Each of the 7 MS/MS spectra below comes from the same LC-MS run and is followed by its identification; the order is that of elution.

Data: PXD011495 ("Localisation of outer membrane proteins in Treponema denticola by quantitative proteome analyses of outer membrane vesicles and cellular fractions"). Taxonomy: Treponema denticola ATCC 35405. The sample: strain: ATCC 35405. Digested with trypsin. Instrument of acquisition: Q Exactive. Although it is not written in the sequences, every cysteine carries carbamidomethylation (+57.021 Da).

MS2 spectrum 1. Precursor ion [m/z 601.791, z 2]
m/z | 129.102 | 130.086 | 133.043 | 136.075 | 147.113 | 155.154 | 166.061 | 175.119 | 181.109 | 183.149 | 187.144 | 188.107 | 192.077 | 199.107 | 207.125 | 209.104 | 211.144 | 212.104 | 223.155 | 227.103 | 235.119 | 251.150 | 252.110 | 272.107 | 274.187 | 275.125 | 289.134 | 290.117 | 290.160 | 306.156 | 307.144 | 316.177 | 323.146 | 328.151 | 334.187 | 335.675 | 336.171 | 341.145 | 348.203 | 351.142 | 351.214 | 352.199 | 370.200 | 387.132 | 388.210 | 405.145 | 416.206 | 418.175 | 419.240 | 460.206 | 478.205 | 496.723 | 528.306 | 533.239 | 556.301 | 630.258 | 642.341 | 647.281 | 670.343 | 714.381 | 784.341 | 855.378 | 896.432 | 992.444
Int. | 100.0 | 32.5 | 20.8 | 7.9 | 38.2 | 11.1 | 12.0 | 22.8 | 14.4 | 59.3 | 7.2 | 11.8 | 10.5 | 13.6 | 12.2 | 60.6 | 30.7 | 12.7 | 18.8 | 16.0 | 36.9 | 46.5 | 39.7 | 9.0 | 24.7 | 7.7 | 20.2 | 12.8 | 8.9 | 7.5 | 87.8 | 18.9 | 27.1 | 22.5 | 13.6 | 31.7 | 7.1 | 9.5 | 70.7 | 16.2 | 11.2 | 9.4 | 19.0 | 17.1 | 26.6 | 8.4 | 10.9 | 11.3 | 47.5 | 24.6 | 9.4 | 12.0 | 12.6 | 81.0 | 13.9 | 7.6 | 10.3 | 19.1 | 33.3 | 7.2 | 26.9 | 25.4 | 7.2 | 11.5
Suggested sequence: (+26)-IAHAHNPECK
Match confidence: probable
Protein match: L-methionine gamma-lyase (megL, Q73KL7)
Peak assignments:
147.113 → y1
307.144 → y2
533.239 → y4
647.281 → y5
784.341 → y6
855.378 → y7
992.444 → y8
496.723 → y8++
211.144 → b2
348.203 → b3
419.240 → b4
556.301 → b5
670.343 → b6
335.675 → b6++
896.432 → b8
129.102 → y1-H2O
130.086 → y1-NH3
289.134 → y2-H2O
290.117 → y2-NH3
418.175 → y3-H2O
630.258 → y5-NH3
183.149 → a2
528.306 → a5
181.109 → int(AH-CO)
199.107 → int(PE-CO)
209.104 → int(AH)
212.104 → int(NP)
227.103 → int(PE)
252.110 → int(HN)
323.146 → int(AHN)
341.145 → int(NPE)
387.132 → int(PEC)
460.206 → int(HAHN)
478.205 → int(HNPE)
133.043 → imm C(cam)

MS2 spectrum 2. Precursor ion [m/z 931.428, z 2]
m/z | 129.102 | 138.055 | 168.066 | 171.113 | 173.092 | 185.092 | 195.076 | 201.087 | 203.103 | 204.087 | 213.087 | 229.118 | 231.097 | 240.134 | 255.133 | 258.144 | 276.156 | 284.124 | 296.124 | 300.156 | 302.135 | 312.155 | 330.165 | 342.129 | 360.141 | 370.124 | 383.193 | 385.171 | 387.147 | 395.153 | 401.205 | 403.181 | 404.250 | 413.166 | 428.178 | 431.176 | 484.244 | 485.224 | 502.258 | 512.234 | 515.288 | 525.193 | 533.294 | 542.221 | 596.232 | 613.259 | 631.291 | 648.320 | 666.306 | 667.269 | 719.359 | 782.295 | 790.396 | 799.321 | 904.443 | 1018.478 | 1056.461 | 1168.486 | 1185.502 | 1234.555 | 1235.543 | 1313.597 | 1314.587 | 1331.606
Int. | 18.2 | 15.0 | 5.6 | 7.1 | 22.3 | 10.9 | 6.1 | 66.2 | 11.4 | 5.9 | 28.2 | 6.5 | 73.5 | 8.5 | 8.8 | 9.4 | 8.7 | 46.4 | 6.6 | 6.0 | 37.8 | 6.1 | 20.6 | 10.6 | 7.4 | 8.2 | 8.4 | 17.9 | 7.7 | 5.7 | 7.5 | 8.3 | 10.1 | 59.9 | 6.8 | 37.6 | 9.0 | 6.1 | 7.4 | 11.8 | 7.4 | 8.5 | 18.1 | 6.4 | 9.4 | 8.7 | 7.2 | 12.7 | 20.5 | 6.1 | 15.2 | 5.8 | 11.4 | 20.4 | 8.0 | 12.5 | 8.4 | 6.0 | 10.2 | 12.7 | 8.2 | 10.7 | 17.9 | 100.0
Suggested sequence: AETEVPSENNAADEKEK selected as M+1
Match confidence: confident
Protein match: Peptidyl-prolyl cis-trans isomerase (TDE_2287, Q73KD1)
Peak assignments:
276.156 → y2
404.250 → y3
533.294 → y4
648.320 → y5
719.359 → y6
790.396 → y7
904.443 → y8
1018.478 → y9
1234.555 → y11
1331.606 → y12
666.306 → y12++
201.087 → b2
302.135 → b3
431.176 → b4
129.102 → y1-H2O
258.144 → y2-H2O
515.288 → y4-H2O
631.291 → y5-NH3
1313.597 → y12-H2O
1314.587 → y12-NH3
284.124 → b3-H2O
413.166 → b4-H2O
512.234 → b5-H2O
173.092 → a2
403.181 → a4
185.092 → int(PS)
203.103 → int(ET-CO)
213.087 → int(ET-H2O)
229.118 → int(EV)
231.097 → int(ET)
312.155 → int(TEV-H2O)
330.165 → int(TEV)
342.129 → int(ETE-H2O)
360.141 → int(ETE)
428.178 → int(PSEN)
542.221 → int(PSENN)
613.259 → int(PSENNA)

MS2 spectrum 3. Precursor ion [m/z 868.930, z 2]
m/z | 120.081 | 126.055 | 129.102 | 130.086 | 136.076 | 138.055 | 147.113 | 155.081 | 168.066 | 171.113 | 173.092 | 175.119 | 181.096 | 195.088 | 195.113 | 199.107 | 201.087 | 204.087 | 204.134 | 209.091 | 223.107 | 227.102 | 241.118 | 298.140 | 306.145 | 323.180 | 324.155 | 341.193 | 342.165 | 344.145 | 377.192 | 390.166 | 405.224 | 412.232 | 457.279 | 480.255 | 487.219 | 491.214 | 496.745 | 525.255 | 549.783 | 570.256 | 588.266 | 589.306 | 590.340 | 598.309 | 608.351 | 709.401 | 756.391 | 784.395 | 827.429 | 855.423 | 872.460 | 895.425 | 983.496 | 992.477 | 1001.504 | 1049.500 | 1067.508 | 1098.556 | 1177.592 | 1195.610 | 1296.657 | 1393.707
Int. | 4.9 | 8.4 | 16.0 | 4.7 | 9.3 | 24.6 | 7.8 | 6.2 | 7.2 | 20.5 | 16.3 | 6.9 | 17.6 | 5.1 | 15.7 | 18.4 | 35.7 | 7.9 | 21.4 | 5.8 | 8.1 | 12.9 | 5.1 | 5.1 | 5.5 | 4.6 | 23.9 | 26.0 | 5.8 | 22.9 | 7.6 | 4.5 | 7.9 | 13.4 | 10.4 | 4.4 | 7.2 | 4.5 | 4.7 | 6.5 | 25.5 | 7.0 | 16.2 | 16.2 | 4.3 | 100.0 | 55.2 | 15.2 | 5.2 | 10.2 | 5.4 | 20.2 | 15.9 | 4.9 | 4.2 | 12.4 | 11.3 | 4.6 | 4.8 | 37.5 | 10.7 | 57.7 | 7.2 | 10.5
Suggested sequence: AEE(me)PTPPEYTPVAHGK
Match confidence: probable
Protein match: Conserved domain protein (TDE_2737, Q73J39)
Peak assignments:
147.113 → y1
204.134 → y2
341.193 → y3
412.232 → y4
608.351 → y6
709.401 → y7
872.460 → y8
1001.504 → y9
1098.556 → y10
549.783 → y10++
1195.610 → y11
598.309 → y11++
1296.657 → y12
1393.707 → y13
201.087 → b2
344.145 → b3
129.102 → y1-H2O
130.086 → y1-NH3
323.180 → y3-H2O
983.496 → y9-H2O
1177.592 → y11-H2O
589.306 → y11-H2O++
173.092 → a2
171.113 → int(VA)
181.096 → int(PT-H2O)
195.088 → int(HG)
195.113 → int(PP)
199.107 → int(PT)
209.091 → int(PE-H2O)
223.107 → int(E(me)P-H2O)
227.102 → int(PE)
241.118 → int(E(me)P)
306.145 → int(PPE-H2O)
324.155 → int(PPE)
342.165 → int(E(me)PT)
390.166 → int(PEY)
405.224 → int(PVAH)
487.219 → int(PPEY)
491.214 → int(PEYT)
588.266 → int(PPEYT)
136.076 → imm Y

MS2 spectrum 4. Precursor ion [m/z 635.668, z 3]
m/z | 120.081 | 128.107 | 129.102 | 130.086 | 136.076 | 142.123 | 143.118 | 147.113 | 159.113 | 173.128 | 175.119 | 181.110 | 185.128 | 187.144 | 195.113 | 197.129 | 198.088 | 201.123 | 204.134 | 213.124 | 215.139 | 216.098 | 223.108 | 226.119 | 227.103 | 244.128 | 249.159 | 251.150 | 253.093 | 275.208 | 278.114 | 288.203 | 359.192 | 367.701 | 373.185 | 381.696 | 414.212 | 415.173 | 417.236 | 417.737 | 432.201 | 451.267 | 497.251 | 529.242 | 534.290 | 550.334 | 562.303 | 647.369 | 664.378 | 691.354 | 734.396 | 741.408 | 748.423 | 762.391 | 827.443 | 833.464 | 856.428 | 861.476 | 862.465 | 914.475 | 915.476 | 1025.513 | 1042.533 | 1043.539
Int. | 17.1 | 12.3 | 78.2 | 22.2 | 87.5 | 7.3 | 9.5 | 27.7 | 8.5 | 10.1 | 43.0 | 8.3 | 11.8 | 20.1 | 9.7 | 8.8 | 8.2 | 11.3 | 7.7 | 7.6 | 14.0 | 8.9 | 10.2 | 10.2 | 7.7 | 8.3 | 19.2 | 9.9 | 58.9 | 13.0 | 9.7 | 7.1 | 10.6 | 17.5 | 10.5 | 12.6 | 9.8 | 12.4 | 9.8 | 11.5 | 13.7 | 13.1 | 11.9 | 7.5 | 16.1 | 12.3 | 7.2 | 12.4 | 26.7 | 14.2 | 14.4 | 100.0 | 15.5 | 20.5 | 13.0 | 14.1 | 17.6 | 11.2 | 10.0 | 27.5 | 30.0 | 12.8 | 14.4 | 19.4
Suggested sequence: KRYNEAVQSYNVYIR selected as M+2
Match confidence: confident
Protein match: LemA family protein (TDE_0955, Q73P44)
Peak assignments:
175.119 → y1
288.203 → y2
451.267 → y3
550.334 → y4
664.378 → y5
827.443 → y6
914.475 → y7
1042.533 → y8
691.354 → b5
762.391 → b6
381.696 → b6++
1025.513 → y8-NH3
373.185 → b6-NH3++
856.428 → b14-NH3++
734.396 → a6
136.076 → imm Y
915.476 → y7 M+1
1043.539 → y8 M+1

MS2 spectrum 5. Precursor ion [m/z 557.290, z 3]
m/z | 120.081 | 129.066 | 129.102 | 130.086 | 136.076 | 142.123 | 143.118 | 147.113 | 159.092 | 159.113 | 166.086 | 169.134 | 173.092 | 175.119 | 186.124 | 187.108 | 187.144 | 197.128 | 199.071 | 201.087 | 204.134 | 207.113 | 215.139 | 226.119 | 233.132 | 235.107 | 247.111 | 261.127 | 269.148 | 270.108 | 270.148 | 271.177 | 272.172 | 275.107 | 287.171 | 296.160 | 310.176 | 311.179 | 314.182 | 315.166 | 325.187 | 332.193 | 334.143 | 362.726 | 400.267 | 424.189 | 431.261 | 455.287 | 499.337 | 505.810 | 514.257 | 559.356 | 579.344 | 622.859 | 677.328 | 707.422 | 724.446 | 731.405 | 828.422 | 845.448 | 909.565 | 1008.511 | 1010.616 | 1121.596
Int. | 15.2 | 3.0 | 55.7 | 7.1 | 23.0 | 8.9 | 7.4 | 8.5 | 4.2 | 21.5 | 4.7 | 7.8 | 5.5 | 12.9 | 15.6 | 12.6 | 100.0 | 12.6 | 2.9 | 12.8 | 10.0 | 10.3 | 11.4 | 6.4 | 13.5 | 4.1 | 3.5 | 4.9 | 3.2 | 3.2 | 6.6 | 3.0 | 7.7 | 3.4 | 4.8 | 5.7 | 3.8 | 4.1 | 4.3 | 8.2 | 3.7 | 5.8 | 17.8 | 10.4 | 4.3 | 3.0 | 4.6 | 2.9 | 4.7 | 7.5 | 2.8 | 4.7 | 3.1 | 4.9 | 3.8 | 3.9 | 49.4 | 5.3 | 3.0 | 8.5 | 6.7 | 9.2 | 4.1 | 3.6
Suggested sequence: TISVM(ox)LYNGDKVQGK selected as M+1
Match confidence: probable
Protein match: Trypsin domain/PDZ domain protein (TDE_2300, Q73KB9)
Peak assignments:
147.113 → y1
204.134 → y2
332.193 → y3
431.261 → y4
559.356 → y5
731.405 → y7
845.448 → y8
1008.511 → y9
1121.596 → y10
215.139 → b2
129.102 → y1-H2O
130.086 → y1-NH3
186.124 → y2-H2O
187.108 → y2-NH3
314.182 → y3-H2O
315.166 → y3-NH3
828.422 → y8-NH3
197.128 → b2-H2O
187.144 → a2
334.143 → int(SVM(ox))
424.189 → int(M(ox)LY)
136.076 → imm Y

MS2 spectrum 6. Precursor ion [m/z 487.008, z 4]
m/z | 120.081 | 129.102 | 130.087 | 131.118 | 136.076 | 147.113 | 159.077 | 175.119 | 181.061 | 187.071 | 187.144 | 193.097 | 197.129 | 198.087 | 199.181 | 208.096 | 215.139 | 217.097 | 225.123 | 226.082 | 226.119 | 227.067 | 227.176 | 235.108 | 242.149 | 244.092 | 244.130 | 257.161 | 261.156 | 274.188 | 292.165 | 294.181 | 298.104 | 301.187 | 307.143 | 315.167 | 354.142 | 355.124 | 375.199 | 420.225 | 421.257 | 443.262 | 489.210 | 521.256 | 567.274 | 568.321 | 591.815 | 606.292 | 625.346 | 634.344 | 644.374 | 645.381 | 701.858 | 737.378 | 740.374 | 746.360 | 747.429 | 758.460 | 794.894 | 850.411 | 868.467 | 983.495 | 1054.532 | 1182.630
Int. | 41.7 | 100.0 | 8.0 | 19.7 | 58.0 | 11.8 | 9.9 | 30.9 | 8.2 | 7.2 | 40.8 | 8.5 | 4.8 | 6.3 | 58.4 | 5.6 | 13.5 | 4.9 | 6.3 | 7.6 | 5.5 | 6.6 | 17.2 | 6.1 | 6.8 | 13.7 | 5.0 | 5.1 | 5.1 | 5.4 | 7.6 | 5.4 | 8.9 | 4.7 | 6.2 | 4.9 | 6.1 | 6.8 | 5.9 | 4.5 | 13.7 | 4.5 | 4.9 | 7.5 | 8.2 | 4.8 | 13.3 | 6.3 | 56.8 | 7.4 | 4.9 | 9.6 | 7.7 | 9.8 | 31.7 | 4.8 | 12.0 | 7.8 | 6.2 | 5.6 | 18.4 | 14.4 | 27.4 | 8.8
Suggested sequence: ILQDAGYKADKDGFFVR selected as M+2
Match confidence: confident
Protein match: Oligopeptide/dipeptide ABC transporter, periplasmic peptide-binding protein (TDE_0398, Q73QP5)
Peak assignments:
175.119 → y1
274.188 → y2
421.257 → y3
568.321 → y4
625.346 → y5
740.374 → y6
868.467 → y7
983.495 → y8
1054.532 → y9
1182.630 → y10
591.815 → y10++
701.858 → y12++
737.378 → y13++
794.894 → y14++
227.176 → b2
257.161 → y2-NH3
850.411 → y15-NH3++
199.181 → a2
159.077 → int(DA-CO)
187.071 → int(DA)
242.149 → int(LQ)
244.092 → int(QD)
244.130 → int(DK)
292.165 → int(YK)
315.167 → int(KAD)
420.225 → int(AGYK)
443.262 → int(KADK)
120.081 → imm F
136.076 → imm Y

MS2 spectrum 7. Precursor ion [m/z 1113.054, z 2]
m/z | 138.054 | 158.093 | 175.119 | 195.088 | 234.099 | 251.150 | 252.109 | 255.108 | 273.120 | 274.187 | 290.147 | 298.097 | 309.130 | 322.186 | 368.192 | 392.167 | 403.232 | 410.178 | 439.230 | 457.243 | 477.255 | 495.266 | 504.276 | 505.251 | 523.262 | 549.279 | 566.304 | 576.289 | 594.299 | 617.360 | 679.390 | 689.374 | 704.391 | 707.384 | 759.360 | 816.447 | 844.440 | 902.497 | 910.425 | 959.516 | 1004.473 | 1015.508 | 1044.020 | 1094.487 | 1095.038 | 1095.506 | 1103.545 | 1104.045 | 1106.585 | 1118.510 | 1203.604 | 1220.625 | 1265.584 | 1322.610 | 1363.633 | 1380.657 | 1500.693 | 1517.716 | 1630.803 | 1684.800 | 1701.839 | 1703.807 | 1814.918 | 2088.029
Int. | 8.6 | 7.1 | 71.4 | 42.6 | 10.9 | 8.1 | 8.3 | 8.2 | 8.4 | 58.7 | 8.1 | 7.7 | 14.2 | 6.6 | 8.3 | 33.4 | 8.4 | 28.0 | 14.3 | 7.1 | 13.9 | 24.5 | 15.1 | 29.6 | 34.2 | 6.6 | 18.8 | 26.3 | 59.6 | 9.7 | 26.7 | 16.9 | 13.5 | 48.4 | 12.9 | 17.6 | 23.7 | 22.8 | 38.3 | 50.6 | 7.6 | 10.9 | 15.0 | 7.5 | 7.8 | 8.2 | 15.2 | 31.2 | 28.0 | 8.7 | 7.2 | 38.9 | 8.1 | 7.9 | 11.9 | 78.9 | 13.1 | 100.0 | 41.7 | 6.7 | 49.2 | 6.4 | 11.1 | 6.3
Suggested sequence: HGGGTIALHCNFGPTSLTEVR selected as M+1
Match confidence: confident
Protein match: Peptide ABC transporter, peptide-binding protein OppA (oppA, Q73NT1)
Peak assignments:
175.119 → y1
274.187 → y2
403.232 → y3
504.276 → y4
617.360 → y5
704.391 → y6
902.497 → y8
959.516 → y9
1106.585 → y10
1220.625 → y11
1380.657 → y12
1517.716 → y13
759.360 → y13++
1630.803 → y14
1701.839 → y15
1814.918 → y16
1015.508 → y19++
1044.020 → y20++
195.088 → b2
252.109 → b3
309.130 → b4
410.178 → b5
523.262 → b6
594.299 → b7
707.384 → b8
844.440 → b9
1004.473 → b10
1118.510 → b11
1265.584 → b12
1322.610 → b13
158.093 → y1-NH3
1203.604 → y11-NH3
1363.633 → y12-NH3
1500.693 → y13-NH3
1684.800 → y15-NH3
234.099 → b3-H2O
392.167 → b5-H2O
505.251 → b6-H2O
576.289 → b7-H2O
689.374 → b8-H2O
1703.807 → b17-NH3
495.266 → a6
566.304 → a7
679.390 → a8
816.447 → a9
1103.545 → precursor-H2O++
1104.045 → precursor-NH3++
251.150 → int(LH)
273.120 → int(GGGT)
298.097 → int(HC)
322.186 → int(ALH)